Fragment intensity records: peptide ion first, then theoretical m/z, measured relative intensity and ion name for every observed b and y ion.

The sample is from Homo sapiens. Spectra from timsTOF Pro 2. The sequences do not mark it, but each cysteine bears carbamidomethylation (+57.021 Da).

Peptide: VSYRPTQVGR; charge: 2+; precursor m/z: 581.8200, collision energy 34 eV
331.209 <59> <y3>, 459.267 <57> <y4>,
506.272 <31> <b4>, 560.315 <32> <y5>,
657.368 <100> <y6>, 832.431 <52> <b7>,
931.500 <63> <b8>, 988.521 <43> <b9>

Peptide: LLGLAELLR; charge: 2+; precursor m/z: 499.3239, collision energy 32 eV
284.197 <32> <b3>, 401.287 <19> <y3>,
530.330 <22> <y4>, 601.367 <36> <y5>,
714.451 <19> <y6>, 771.472 <100> <y7>,
884.556 <41> <y8>

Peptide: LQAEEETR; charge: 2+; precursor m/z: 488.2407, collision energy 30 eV
276.167 <100> <y2>, 313.187 <98> <b3>,
405.209 <43> <y3>, 534.252 <83> <y4>,
663.294 <64> <y5>, 700.315 <50> <b6>,
734.332 <52> <y6>, 862.390 <72> <y7>

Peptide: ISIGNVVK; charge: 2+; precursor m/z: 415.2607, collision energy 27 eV
345.250 <37> <y3>, 459.293 <16> <y4>,
516.314 <38> <y5>, 584.340 <35> <b6>,
629.398 <72> <y6>, 683.409 <24> <b7>,
716.430 <100> <y7>

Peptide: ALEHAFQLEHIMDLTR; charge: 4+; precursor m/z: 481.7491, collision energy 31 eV
389.251 <82> <y3>, 443.234 <86> <y7^2>,
504.278 <80> <y4>, 522.267 <63> <b5>,
564.298 <68> <y9^2>, 628.327 <49> <y10^2>,
635.318 <68> <y5>, 669.336 <57> <b6>,
701.861 <54> <y11^2>, 737.380 <50> <y12^2>,
748.402 <100> <y6>, 797.394 <75> <b7>,
870.430 <45> <y14^2>, 885.461 <38> <y7>,
910.478 <53> <b8>, 1014.504 <91> <y8>,
1039.521 <46> <b9>, 1127.588 <27> <y9>,
1402.715 <18> <y11>

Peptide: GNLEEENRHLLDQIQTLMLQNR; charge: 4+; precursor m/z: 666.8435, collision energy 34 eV
417.220 <32> <y3>, 438.242 <66> <y7^2>,
530.305 <64> <y4>, 653.331 <83> <b11^2>,
661.345 <100> <y5>, 672.284 <39> <b6>,
710.844 <73> <b12^2>, 774.429 <28> <y6>,
774.874 <82> <b13^2>, 831.416 <57> <b14^2>,
875.477 <14> <y7>, 895.445 <48> <b15^2>,
1002.511 <72> <b17^2>, 1003.535 <32> <y8>,
1068.031 <43> <b18^2>, 1079.486 <40> <b9>,
1192.571 <18> <b10>, 1305.655 <14> <b11>,
1661.824 <30> <b14>

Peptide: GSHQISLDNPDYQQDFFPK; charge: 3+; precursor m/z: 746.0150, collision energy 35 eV
244.166 <29> <y2>, 362.193 <100> <b7^2>,
391.234 <46> <y3>, 410.178 <55> <b4>,
419.706 <48> <b8^2>, 476.728 <50> <b9^2>,
523.262 <48> <b5>, 525.254 <53> <b10^2>,
536.759 <28> <y8^2>, 582.768 <56> <b11^2>,
610.294 <32> <b6>, 642.798 <71> <y10^2>,
653.329 <34> <y5>, 664.299 <46> <b12^2>,
699.820 <42> <y11^2>, 723.378 <29> <b7>,
728.329 <42> <b13^2>, 781.388 <41> <y6>,
792.358 <41> <b14^2>, 838.405 <14> <b8>,
849.871 <31> <b15^2>, 857.391 <73> <y14^2>,
909.446 <35> <y7>, 923.406 <35> <b16^2>,
952.448 <54> <b9>, 996.940 <50> <b17^2>,
1045.466 <5> <b18^2>, 1072.510 <32> <y8>,
1164.528 <28> <b11>, 1187.537 <33> <y9>,
1284.589 <5> <y10>, 1327.591 <13> <b12>

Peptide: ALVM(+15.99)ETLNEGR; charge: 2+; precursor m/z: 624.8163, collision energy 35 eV
232.140 <96> <y2>, 361.183 <58> <y3>,
475.226 <65> <y4>, 588.310 <59> <y5>,
661.323 <55> <b6>, 689.358 <97> <y6>,
818.400 <31> <y7>, 965.436 <100> <y8>,
1064.504 <41> <y9>, 1074.514 <66> <b10>

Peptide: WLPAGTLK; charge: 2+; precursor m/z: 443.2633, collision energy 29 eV
361.245 <75> <y3>, 418.266 <85> <y4>,
489.303 <66> <y5>, 586.356 <100> <y6>,
626.330 <35> <b6>, 699.440 <37> <y7>

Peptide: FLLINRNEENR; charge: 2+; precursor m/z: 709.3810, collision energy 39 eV
261.160 <65> <b2>, 289.162 <100> <y2>,
418.204 <61> <y3>, 547.247 <45> <y4>,
661.290 <30> <y5>, 817.391 <78> <y6>,
1000.557 <48> <b8>, 1129.600 <68> <b9>,
1157.602 <58> <y9>, 1243.643 <9> <b10>

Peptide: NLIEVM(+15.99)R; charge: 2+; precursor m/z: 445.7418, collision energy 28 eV
322.154 <49> <y2>, 421.223 <27> <y3>,
550.265 <100> <y4>, 663.349 <28> <y5>,
776.433 <29> <y6>

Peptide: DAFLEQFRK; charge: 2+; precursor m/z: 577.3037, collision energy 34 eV
334.140 <20> <b3>, 447.224 <100> <b4>,
450.282 <49> <y3>, 578.341 <41> <y4>,
707.383 <75> <y5>, 820.468 <88> <y6>,
967.536 <74> <y7>

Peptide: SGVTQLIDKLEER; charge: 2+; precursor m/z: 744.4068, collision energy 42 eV
304.162 <66> <y2>, 345.177 <36> <b4>,
473.235 <57> <b5>, 586.320 <60> <b6>,
674.383 <36> <y5>, 789.410 <57> <y6>,
814.430 <44> <b8>, 902.494 <100> <y7>,
1015.578 <38> <y8>, 1055.609 <29> <b10>,
1143.637 <44> <y9>, 1244.684 <35> <y10>